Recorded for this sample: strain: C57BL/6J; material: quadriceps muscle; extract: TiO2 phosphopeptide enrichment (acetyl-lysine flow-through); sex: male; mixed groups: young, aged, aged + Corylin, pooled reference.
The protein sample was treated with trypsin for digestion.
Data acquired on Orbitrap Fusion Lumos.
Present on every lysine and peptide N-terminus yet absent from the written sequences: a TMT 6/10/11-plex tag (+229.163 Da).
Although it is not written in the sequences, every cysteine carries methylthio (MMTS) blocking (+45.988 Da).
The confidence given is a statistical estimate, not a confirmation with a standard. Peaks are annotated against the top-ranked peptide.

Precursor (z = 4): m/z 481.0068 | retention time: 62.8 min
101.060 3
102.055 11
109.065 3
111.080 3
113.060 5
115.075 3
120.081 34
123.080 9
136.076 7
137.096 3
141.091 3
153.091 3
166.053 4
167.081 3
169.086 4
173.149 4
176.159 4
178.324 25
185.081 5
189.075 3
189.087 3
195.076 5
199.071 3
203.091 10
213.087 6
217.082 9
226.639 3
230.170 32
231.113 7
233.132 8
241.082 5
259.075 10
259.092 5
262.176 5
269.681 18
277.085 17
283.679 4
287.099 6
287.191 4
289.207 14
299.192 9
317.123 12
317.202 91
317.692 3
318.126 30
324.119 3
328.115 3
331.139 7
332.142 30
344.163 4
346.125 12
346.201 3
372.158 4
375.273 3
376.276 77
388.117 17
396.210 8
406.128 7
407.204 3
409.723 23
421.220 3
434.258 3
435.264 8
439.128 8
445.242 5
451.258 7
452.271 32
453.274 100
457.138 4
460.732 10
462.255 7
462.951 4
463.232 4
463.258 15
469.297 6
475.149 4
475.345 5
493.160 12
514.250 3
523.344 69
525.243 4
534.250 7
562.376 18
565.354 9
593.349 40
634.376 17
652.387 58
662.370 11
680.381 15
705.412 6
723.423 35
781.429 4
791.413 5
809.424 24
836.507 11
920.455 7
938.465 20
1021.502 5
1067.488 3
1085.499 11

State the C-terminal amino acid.
It is lysine (K).

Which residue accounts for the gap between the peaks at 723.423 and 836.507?
The two peaks differ by 113.084; this matches leucine or isoleucine (L/I), residue mass 113.084.

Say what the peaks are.
376.276 y1 | 523.344 y2 | 262.176 y2(2+) | 652.387 y3 | 723.423 y4 | 836.507 y5 | 317.202 b1 | 593.349 b3 | 680.381 b4 | 809.424 b5 | 938.465 b6 | 1085.499 b7 | 634.376 y3-H2O | 317.692 y3-H2O(2+) | 705.412 y4-H2O | 462.255 b2-H2O | 662.370 b4-H2O | 791.413 b5-H2O | 920.455 b6-H2O | 1021.502 b7-CH4SO | 1067.488 b7-H2O | 289.207 a1 | 452.271 a2 | 565.354 a3 | 781.429 a5 | 189.087 internal SE-CO | 199.071 internal SE-H2O | 217.082 internal SE | 241.082 internal EE-H2O | 259.075 internal EM[+15.9949]-H2O | 259.092 internal EE | 277.085 internal EM[+15.9949] | 328.115 internal SEE-H2O | 346.125 internal SEE | 388.117 internal EEM[+15.9949]-H2O | 406.128 internal EEM[+15.9949] | 493.160 internal SEEM[+15.9949] | 102.055 imm E | 120.081 imm F | 136.076 imm Y | 230.170 whole tag

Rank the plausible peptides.
- SYLSEEM[+15.9949]IAEFK, 0.99

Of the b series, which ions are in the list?
b1, b3, b4, b5, b6 and b7.

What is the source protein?
Troponin C, skeletal muscle (Tnnc2, P20801), residues 10 to 21.